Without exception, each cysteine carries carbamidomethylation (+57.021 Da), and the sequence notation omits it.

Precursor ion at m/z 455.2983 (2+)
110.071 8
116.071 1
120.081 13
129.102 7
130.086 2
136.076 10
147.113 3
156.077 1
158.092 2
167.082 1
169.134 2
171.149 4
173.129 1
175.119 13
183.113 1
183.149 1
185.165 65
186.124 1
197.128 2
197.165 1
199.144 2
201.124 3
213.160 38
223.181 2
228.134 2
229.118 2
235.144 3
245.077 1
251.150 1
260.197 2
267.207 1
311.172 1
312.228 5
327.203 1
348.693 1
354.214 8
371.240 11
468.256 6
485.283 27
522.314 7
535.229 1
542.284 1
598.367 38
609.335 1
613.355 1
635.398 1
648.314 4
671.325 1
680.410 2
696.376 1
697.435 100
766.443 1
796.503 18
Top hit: IVVINPVR
Confidence: near certain
Modifications: none
Formula: C42H76N12O10
Error: +1.4 ppm
Share of listed intensity explained: 80%
Bond coverage: 6 of 7
Peaks accounted for:
110.071 8 ?
116.071 1 ?
120.081 13 ?
129.102 7 ?
130.086 2 ?
136.076 10 ?
147.113 3 ?
156.077 1 ?
158.092 2 y1-NH3
167.082 1 ?
169.134 2 internal-PV-CO
171.149 4 internal-VV-CO
173.129 1 ?
175.119 13 y1
183.113 1 ?
183.149 1 ?
185.165 65 a2
186.124 1 ?
197.128 2 internal-PV
197.165 1 ?
199.144 2 internal-VV
201.124 3 ?
213.160 38 b2
223.181 2 ?
228.134 2 internal-IN
229.118 2 ?
235.144 3 ?
245.077 1 ?
251.150 1 ?
260.197 2 ?
267.207 1 ?
311.172 1 internal-NPV
312.228 5 b3
327.203 1 internal-VIN
348.693 1 ?
354.214 8 y3-NH3
371.240 11 y3
468.256 6 y4-NH3
485.283 27 y4
522.314 7 ?
535.229 1 ?
542.284 1 ?
598.367 38 y5
609.335 1 ?
613.355 1 ?
635.398 1 ?
648.314 4 ?
671.325 1 ?
680.410 2 y6-NH3
696.376 1 ?
697.435 100 y6
766.443 1 ?
796.503 18 y7

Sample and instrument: Proteolytic enzyme: trypsin. Setup: Orbitrap Exploris 480, HCD.